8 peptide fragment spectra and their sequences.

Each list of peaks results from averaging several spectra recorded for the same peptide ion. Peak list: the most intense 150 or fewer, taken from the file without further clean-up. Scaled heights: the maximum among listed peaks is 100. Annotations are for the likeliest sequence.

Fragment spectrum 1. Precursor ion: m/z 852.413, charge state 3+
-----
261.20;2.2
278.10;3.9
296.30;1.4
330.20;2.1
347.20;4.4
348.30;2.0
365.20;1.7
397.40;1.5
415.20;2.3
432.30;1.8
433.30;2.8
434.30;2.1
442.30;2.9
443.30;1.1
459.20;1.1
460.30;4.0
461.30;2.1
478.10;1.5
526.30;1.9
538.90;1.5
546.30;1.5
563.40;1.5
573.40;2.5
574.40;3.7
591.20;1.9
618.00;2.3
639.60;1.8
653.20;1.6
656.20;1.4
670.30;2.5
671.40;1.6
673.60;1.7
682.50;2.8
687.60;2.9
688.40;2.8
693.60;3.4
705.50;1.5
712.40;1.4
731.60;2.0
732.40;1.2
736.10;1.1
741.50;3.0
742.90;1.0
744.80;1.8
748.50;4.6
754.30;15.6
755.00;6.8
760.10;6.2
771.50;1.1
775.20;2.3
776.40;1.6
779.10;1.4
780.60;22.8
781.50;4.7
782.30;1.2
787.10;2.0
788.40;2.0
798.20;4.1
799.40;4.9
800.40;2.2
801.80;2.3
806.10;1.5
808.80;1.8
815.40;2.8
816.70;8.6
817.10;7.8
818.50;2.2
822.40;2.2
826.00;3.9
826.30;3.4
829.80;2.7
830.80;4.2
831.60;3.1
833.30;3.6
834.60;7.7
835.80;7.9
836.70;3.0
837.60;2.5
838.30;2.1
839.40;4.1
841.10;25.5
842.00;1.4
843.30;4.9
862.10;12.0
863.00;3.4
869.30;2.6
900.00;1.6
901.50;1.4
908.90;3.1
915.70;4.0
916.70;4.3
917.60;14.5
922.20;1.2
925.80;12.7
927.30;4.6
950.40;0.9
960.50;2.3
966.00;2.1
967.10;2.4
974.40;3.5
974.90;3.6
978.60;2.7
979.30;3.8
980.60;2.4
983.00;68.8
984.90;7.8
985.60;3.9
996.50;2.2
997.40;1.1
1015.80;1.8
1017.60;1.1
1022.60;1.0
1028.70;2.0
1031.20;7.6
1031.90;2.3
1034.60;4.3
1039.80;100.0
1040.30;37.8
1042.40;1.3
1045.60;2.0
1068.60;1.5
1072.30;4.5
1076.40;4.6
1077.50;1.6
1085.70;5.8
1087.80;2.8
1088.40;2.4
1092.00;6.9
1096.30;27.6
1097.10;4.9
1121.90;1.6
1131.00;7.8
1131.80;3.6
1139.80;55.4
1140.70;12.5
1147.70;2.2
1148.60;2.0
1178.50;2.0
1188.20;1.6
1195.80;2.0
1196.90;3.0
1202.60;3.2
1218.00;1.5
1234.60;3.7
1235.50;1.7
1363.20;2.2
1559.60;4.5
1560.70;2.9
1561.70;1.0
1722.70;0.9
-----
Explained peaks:
- b2, 278.10
- y11^2, 682.50
- y19-H2O^3, 754.30
- y13^2, 780.60
- b7-H2O, 815.40
- b7, 833.30
- y14^2, 862.10
- y15^2, 925.80
- y16^2, 983.00
- b8, 996.50
- b8 M+1, 997.40
- y17^2, 1039.80
- y18^2, 1096.30
- y19^2, 1139.80
- y9, 1147.70
- y10, 1234.60
- y10 M+1, 1235.50
Proposed peptide: YNSILNQYPVESAC(cam)NYLEHLK
Conf.: 99%
Molecular formula: C114H171N29O36S; Backbone bonds with an ion: 10 of 20; From protein: Probable proline dehydrogenase, mitochondrial (SPCC70.03c, O74524); Organism: Schizosaccharomyces pombe

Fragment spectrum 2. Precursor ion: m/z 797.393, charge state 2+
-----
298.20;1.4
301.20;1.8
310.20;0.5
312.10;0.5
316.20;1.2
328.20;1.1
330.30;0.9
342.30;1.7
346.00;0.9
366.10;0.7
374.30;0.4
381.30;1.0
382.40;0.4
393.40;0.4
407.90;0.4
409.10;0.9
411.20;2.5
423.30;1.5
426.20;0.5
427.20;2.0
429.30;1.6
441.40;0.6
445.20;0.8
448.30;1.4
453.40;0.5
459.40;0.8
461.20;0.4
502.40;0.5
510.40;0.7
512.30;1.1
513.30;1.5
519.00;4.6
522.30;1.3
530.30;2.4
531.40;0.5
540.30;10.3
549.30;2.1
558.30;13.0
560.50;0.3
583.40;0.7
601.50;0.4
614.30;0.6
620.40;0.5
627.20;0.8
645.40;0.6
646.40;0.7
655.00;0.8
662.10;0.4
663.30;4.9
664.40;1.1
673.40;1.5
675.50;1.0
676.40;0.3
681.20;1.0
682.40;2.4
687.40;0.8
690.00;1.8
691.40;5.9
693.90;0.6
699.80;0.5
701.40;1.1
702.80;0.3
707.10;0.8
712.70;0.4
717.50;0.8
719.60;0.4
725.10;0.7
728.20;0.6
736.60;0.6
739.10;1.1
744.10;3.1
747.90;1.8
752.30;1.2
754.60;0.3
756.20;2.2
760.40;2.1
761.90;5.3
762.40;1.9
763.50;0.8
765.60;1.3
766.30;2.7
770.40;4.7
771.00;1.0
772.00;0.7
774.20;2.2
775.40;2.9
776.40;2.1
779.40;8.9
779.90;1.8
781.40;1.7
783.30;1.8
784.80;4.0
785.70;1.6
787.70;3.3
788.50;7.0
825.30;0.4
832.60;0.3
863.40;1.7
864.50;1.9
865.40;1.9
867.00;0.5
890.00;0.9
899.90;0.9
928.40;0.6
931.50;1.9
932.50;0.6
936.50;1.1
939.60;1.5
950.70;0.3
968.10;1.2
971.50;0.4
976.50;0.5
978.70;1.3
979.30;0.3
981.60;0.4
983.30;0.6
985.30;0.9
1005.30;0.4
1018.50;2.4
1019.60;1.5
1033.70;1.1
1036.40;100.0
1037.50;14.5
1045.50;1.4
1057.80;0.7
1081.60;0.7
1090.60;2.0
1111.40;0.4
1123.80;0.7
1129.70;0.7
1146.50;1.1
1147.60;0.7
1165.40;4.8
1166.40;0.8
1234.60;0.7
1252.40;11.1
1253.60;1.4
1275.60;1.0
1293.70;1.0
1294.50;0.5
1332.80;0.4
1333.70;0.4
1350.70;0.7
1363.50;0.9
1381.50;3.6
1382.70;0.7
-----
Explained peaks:
- b4-H2O, 411.20
- y9^2, 519.00
- a5, 530.30
- b5-H2O, 540.30
- y5, 549.30
- b5, 558.30
- y6, 663.30
- y6 M+1, 664.40
- y12-H2O^2, 682.40
- y12^2, 691.40
- y7-NH3, 775.40
- precursor-H2O^2, 788.50
- y9-H2O, 1018.50
- y9-H2O M+1, 1019.60
- y9, 1036.40
- y9 M+1, 1037.50
- y10, 1165.40
- y10 M+1, 1166.40
- y11, 1252.40
- y11 M+1, 1253.60
- y12, 1381.50
- y12 M+1, 1382.70
Proposed peptide: VLESEPFENTFGPK
Conf.: 99%
Molecular formula: C73H108N16O24; Backbone bonds with an ion: 6 of 13; From protein: Nucleolar GTP-binding protein 2 (nog2, O14236); Organism: Schizosaccharomyces pombe

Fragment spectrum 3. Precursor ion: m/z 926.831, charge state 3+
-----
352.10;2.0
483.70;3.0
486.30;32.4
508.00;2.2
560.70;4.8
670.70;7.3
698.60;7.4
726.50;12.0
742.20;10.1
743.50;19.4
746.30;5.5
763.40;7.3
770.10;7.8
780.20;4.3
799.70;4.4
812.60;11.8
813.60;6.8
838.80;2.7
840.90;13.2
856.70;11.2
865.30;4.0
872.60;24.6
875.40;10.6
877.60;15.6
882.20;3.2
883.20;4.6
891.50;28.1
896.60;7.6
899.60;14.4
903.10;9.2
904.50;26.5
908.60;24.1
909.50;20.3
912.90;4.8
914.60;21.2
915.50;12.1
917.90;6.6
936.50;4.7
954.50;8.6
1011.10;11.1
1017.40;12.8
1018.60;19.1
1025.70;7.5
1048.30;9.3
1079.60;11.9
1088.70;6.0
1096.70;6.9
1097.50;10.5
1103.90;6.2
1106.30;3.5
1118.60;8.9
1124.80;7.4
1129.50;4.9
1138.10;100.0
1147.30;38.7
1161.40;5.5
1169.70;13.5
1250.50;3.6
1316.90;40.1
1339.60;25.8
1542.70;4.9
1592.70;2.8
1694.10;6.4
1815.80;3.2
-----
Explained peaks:
- y4, 486.30
- b13^2, 670.70
- b7, 726.50
- y7, 743.50
- y8, 856.70
- b9-H2O, 936.50
- b9, 954.50
- b22-H2O^2, 1088.70
- b22^2, 1097.50
- b23-H2O^2, 1138.10
- b23^2, 1147.30
- b11, 1169.70
- b26^2, 1316.90
- b17, 1694.10
Proposed peptide: VLDEIGVDLSQGLPDAATQIGTVPELK
Conf.: 90%
Molecular formula: C122H204N30O43; Backbone bonds with an ion: 10 of 26; From protein: ESCRT-III complex subunit did4 (did4, O14177); Organism: Schizosaccharomyces pombe

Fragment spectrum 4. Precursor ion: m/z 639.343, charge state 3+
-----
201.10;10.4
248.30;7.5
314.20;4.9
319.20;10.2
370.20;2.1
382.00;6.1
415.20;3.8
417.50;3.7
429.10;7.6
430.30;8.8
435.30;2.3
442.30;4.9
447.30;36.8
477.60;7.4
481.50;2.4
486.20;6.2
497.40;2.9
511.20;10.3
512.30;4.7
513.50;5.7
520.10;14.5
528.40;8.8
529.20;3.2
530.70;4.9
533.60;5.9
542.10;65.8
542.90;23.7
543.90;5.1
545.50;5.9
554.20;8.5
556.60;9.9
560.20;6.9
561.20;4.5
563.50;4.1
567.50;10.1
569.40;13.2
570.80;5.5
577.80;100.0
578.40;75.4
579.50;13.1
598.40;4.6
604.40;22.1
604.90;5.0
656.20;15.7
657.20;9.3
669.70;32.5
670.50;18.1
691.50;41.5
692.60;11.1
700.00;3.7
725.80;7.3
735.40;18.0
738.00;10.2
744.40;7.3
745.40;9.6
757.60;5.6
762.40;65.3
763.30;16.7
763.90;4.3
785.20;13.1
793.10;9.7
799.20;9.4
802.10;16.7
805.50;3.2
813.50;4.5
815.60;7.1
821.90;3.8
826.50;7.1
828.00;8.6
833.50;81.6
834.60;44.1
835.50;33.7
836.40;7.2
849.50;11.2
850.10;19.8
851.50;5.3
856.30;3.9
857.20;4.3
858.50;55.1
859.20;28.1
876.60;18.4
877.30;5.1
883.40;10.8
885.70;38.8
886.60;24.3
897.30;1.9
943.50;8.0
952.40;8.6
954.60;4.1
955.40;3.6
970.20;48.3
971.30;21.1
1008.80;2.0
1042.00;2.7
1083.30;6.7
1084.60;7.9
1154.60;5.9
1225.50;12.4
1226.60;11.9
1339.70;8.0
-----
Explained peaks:
- b2, 201.10
- y2, 248.30
- b3, 314.20
- y3, 319.20
- y4-NH3, 430.30
- b4, 442.30
- y4, 447.30
- b10^2, 542.10
- y5-H2O, 560.20
- b11^2, 577.80
- y5, 578.40
- y5 M+1, 579.50
- b12-H2O^2, 604.40
- b6, 656.20
- b13^2, 669.70
- y6, 691.50
- y6 M+1, 692.60
- b14^2, 735.40
- y14^2, 738.00
- y7-H2O, 744.40
- y7-NH3, 745.40
- y7, 762.40
- y7 M+1, 763.30
- y15-H2O^2, 793.10
- y15^2, 802.10
- y8, 833.50
- y8 M+1, 834.60
- y16-H2O^2, 849.50
- y16^2, 858.50
- b17-H2O^2, 876.60
- b17^2, 885.70
- b9-H2O, 952.40
- b11, 1154.60
- b12, 1225.50
- b12 M+1, 1226.60
Proposed peptide: TVLQDVEANIAALMQATK
Conf.: 99%
Molecular formula: C82H142N22O28S; Backbone bonds with an ion: 12 of 17; From protein: Probable 26S proteasome regulatory subunit rpn3 (rpn3, O42897); Organism: Schizosaccharomyces pombe

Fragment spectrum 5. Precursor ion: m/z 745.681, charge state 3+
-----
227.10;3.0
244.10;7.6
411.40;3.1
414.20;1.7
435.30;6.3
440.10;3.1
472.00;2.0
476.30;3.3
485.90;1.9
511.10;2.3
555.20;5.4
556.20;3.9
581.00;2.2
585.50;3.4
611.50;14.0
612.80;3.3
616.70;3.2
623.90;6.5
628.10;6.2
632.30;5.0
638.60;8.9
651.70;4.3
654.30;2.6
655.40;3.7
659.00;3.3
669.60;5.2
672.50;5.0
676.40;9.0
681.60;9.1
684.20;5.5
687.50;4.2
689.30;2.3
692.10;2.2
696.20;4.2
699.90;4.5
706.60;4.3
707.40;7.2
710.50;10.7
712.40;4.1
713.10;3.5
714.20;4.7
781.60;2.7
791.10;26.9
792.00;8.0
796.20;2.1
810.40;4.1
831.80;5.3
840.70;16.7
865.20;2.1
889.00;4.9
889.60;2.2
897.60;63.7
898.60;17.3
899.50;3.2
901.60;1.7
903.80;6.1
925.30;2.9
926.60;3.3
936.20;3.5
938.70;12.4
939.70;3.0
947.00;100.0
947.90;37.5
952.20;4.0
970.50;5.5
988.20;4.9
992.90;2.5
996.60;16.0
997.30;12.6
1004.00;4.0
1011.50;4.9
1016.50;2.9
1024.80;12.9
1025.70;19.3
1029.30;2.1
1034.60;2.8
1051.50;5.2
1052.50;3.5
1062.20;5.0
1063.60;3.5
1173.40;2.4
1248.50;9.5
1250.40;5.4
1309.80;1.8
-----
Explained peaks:
- b2, 244.10
- y3, 435.30
- y9^2, 611.50
- b6, 655.40
- y5, 681.60
- y12^2, 791.10
- y6, 810.40
- y13^2, 840.70
- y14^2, 897.60
- y15^2, 947.00
- y7, 970.50
- y16^2, 996.60
- y17^2, 1024.80
- b11-NH3, 1248.50
Proposed peptide: WGVVNVDDENHC(cam)EFVFLR
Conf.: 99%
Molecular formula: C100H143N27O30S; Backbone bonds with an ion: 11 of 17; From protein: Septin homolog spn2 (spn2, Q09116); Organism: Schizosaccharomyces pombe

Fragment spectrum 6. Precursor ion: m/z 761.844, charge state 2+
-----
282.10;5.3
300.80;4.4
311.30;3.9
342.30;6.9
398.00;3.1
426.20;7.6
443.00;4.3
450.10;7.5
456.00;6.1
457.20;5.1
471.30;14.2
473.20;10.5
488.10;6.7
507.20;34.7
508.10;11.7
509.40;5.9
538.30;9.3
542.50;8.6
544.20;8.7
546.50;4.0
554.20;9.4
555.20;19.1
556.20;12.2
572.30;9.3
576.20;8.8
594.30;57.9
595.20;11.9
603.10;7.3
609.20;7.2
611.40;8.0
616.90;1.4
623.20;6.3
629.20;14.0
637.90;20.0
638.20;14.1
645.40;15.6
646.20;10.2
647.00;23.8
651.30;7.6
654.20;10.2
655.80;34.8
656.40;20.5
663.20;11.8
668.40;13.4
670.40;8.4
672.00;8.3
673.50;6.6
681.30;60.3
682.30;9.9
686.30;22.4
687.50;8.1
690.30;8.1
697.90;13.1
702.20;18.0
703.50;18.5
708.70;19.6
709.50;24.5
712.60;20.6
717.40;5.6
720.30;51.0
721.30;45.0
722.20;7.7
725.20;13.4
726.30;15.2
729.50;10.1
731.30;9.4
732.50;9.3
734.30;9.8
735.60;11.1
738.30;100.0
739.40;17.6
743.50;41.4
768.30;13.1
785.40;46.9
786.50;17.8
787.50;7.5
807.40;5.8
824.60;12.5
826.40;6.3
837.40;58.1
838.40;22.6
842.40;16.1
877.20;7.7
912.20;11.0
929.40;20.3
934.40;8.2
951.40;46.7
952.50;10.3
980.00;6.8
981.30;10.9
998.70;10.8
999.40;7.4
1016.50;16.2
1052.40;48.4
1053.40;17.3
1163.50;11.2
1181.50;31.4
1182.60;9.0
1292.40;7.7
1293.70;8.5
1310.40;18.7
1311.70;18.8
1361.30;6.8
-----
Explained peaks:
- b3, 342.30
- y3, 450.10
- b4, 471.30
- y4, 507.20
- y4 M+1, 508.10
- b5-H2O, 554.20
- b5, 572.30
- y5-H2O, 576.20
- y5, 594.30
- y5 M+1, 595.20
- y12^2, 655.80
- b6-H2O, 668.40
- y6, 681.30
- y6 M+1, 682.30
- b6, 686.30
- y7, 738.30
- y7 M+1, 739.40
- b7-NH3, 768.30
- b7, 785.40
- b7 M+1, 786.50
- y8, 837.40
- y8 M+1, 838.40
- b8, 842.40
- b9, 929.40
- y9-NH3, 934.40
- y9, 951.40
- y9 M+1, 952.50
- b10-NH3, 999.40
- b10, 1016.50
- y10, 1052.40
- y10 M+1, 1053.40
- y11-H2O, 1163.50
- y11, 1181.50
- y11 M+1, 1182.60
- y12, 1310.40
Proposed peptide: VIEETNVGSSGC(cam)DR
Conf.: 99%
Molecular formula: C59H99N19O26S; Backbone bonds with an ion: 10 of 13; From protein: Probable glutamine--tRNA ligase (qrs1, Q9Y7Y8); Organism: Schizosaccharomyces pombe

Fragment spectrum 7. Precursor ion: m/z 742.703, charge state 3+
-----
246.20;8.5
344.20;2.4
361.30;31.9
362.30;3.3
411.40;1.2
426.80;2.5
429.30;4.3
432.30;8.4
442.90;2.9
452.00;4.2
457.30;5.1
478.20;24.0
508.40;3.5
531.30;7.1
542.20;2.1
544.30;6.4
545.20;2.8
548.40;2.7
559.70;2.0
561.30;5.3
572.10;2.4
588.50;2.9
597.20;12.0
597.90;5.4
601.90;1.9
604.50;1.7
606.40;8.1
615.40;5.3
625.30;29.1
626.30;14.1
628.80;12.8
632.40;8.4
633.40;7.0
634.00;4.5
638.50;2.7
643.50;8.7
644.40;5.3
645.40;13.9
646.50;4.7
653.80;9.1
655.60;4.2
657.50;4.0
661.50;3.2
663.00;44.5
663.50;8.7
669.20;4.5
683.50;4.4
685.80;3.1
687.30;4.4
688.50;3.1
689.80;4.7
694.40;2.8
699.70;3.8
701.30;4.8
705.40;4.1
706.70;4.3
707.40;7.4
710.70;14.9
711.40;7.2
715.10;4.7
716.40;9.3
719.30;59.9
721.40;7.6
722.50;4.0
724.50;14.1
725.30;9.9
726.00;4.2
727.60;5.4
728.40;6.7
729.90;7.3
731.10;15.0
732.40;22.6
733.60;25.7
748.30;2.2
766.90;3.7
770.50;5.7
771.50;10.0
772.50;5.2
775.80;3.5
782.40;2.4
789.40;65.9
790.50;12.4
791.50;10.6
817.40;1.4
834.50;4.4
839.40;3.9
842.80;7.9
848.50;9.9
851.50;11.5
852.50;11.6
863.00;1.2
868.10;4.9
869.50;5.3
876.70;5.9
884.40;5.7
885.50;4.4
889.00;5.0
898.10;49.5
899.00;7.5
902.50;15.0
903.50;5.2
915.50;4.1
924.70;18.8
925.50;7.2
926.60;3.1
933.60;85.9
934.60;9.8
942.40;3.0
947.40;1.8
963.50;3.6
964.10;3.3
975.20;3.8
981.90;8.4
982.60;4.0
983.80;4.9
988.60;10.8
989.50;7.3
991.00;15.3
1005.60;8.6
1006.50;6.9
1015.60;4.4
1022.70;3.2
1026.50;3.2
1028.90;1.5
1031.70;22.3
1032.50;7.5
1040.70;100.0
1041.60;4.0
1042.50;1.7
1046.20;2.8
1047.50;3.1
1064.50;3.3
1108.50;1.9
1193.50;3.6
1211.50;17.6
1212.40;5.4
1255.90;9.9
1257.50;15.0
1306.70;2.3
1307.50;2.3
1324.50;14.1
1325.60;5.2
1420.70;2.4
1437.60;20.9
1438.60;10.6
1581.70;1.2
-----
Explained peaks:
- y2, 246.20
- y3, 361.30
- y3 M+1, 362.30
- y4, 432.30
- b4, 457.30
- y10^2, 508.40
- y5, 531.30
- b10-H2O^2, 597.20
- b10^2, 606.40
- y12^2, 632.40
- y6, 645.40
- y6 M+1, 646.50
- b11-H2O^2, 653.80
- b11^2, 663.00
- b6, 687.30
- b12^2, 719.30
- y7, 732.40
- y14^2, 770.50
- y8, 789.40
- y8 M+1, 790.50
- b15^2, 848.50
- b16^2, 898.10
- y9, 902.50
- y9 M+1, 903.50
- b17-H2O^2, 924.70
- b17^2, 933.60
- b8, 963.50
- b18-H2O^2, 981.90
- b18^2, 991.00
- y10, 1015.60
- b19-H2O^2, 1031.70
- b19^2, 1040.70
- b9, 1064.50
- b10-H2O, 1193.50
- b10, 1211.50
- b10 M+1, 1212.40
- b11, 1324.50
- b11 M+1, 1325.60
- b12, 1437.60
- b12 M+1, 1438.60
- b14, 1581.70
Proposed peptide: TNQLTEM(ox)ETFLIGSNVADVK
Conf.: 99%
Molecular formula: C95H156N24O35S; Backbone bonds with an ion: 14 of 19; From protein: Probable clathrin heavy chain (chc1, Q10161); Organism: Schizosaccharomyces pombe

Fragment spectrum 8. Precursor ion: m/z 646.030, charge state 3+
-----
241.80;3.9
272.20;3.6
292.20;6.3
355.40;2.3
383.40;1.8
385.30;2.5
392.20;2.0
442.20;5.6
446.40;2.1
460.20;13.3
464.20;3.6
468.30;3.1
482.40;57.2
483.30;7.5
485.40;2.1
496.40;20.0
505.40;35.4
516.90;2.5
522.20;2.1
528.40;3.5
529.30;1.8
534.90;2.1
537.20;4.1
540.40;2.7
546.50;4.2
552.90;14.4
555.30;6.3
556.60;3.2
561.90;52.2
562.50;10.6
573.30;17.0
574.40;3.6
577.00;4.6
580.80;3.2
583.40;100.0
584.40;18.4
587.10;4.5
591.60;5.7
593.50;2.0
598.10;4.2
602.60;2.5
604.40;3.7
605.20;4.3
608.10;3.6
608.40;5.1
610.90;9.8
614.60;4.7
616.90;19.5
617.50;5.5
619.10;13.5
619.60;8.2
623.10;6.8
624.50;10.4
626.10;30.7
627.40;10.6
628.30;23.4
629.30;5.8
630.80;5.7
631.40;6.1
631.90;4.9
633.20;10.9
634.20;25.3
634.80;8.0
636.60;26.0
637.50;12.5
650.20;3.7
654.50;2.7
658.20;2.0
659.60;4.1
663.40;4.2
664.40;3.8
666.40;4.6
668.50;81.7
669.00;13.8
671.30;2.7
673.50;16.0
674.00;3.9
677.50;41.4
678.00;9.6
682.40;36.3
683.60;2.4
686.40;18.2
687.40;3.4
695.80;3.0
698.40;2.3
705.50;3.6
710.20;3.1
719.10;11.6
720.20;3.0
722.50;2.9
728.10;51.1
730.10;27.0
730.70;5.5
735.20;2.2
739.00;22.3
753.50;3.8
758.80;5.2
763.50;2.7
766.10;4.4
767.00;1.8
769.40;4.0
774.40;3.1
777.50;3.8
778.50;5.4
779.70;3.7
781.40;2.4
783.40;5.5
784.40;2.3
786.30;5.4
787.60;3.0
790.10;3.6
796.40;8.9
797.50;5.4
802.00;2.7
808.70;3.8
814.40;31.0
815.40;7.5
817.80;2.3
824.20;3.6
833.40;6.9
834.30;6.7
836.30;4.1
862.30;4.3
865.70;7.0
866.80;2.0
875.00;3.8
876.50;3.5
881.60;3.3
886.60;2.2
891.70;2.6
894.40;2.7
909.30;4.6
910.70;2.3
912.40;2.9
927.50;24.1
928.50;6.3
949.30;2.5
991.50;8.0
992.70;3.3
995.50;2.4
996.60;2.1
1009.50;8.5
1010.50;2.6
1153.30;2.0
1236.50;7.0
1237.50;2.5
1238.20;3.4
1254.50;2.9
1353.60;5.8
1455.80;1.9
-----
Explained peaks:
- y2, 272.20
- y3, 385.30
- b5-H2O, 442.20
- b5, 460.20
- y4, 482.40
- y4 M+1, 483.30
- y9-H2O^2, 496.40
- y9^2, 505.40
- y10-H2O^2, 552.90
- b6-H2O, 555.30
- y10^2, 561.90
- b6, 573.30
- b6 M+1, 574.40
- y5, 583.40
- y5 M+1, 584.40
- y11-H2O^2, 616.90
- b12-H2O^2, 619.10
- y11^2, 626.10
- b12^2, 628.30
- b13-H2O^2, 668.50
- y12-H2O^2, 673.50
- b13^2, 677.50
- y6, 682.40
- y6 M+1, 683.60
- b7, 686.40
- b7 M+1, 687.40
- b14-H2O^2, 719.10
- b14^2, 728.10
- y13-H2O^2, 730.10
- y13^2, 739.00
- y7, 783.40
- y7 M+1, 784.40
- b8-H2O, 796.40
- b8, 814.40
- b8 M+1, 815.40
- b9, 927.50
- b9 M+1, 928.50
- y9, 1009.50
- y9 M+1, 1010.50
Proposed peptide: TSDGVLLQLPETVTPLPR
Conf.: 99%
Molecular formula: C86H146N22O28; Backbone bonds with an ion: 11 of 17; From protein: Ribosome biogenesis regulatory protein homolog (SPBC29A3.16, O59678); Organism: Schizosaccharomyces pombe

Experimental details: The sample was obtained from Schizosaccharomyces pombe. Fragmentation method: CID. Fragment masses are of low resolution, good to about 0.5 m/z.